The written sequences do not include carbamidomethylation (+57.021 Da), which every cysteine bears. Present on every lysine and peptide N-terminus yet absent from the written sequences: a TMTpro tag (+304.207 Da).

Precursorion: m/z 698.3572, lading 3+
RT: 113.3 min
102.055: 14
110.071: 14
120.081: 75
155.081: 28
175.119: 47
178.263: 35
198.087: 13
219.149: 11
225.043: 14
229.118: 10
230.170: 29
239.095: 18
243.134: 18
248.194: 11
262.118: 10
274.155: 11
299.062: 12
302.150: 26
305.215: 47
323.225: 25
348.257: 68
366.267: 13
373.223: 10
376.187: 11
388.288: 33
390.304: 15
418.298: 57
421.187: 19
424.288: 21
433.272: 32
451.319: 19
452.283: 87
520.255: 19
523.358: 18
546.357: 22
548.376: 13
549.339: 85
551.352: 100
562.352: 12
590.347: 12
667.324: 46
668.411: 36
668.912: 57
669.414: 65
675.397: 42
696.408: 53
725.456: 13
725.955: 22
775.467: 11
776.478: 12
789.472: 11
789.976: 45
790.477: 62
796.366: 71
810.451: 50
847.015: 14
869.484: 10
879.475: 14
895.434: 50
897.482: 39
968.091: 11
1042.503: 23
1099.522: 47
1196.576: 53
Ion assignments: 175.119 y1 +R, 421.187 y3 +MD, 520.255 y4 +V, 667.324 y5 +F, 796.366 y6 +E, 895.434 y7 +V, 1042.503 y8 +F, 1099.522 y9 +G, 1196.576 y10 +P, 418.298 b1 +L, 549.339 b2 +M, 696.408 b3 +F, 810.451 b4 +N, 897.482 b5 +S, 879.475 b5-H2O, 390.304 a1, 668.411 a3, 869.484 a5, 155.081 int(PG), 229.118 int(VE), 262.118 int(FN), 302.150 int(PGF), 376.187 int(FVE), 102.055 imm(E), 120.081 imm(F), 305.215 cleaved tag
Best candidate: LMFNSPGFVEFVMDR (confidence 99%)
Mods: only the fixed ones
Mass error: +2.4 ppm
Bonds covered: 13 of 14
Precursor neutral mass: 2092.050 Da
Order not fixed by the main ion series: M13-D14

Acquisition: Organism(s): Mus musculus. Recorded for this sample: material: heart. Proteins were digested with trypsin. The instrument in this experiment was Orbitrap Fusion Lumos; ions were fragmented by HCD.